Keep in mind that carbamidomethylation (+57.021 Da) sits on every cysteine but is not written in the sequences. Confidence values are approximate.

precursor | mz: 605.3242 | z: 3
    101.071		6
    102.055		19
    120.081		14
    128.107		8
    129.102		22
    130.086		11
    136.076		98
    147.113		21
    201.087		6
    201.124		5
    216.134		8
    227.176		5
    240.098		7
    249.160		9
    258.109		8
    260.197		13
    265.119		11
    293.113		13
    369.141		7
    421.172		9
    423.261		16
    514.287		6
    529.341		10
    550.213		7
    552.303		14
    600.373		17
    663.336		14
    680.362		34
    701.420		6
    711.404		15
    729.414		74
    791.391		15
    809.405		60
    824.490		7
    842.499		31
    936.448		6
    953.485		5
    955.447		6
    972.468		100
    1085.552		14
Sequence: SKLSLAEIYEQEYLK (0.99)
Mods: none | Intensity explained: 92% | Bonds covered: 11 of 14 | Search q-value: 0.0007 | Protein: U3 small nucleolar ribonucleoprotein protein MPP10 (MPHOSPH10, A0A8V0ZUM7) | Organism: Gallus gallus | Observed mass: 1812.951 Da | Order taken from the database: S1-K2, L3-L5
Identified fragments: {"972.47": "y7", "136.08": "immonium Y", "729.41": "b7", "809.41": "y6", "680.36": "y5", "842.50": "b8", "129.10": "y1-H2O", "147.11": "y1", "102.06": "immonium E", "600.37": "b6", "423.26": "y3", "711.40": "b7-H2O", "791.39": "y6-H2O", "1085.55": "y8", "552.30": "y4", "663.34": "y5-NH3", "293.11": "int(YE)", "260.20": "y2", "265.12": "int(YE-CO)", "130.09": "y1-NH3", "529.34": "b5", "421.17": "int(YEQ)", "216.13": "b2", "258.11": "int(EQ)", "550.21": "int(YEQE)", "240.10": "int(EQ-H2O)", "824.49": "b8-H2O", "955.45": "y7-NH3", "201.09": "int(AE)", "701.42": "a7", "101.07": "immonium Q", "201.12": "int(LS)"}

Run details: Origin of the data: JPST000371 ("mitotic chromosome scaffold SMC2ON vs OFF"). Biological source: Gallus gallus. Conditions of this sample: material: mitotic chromosome scaffold; silac mix: SMC2 on versus SMC2 off. Peptides were produced with trypsin as the protease. These spectra were measured on LTQ Orbitrap Velos.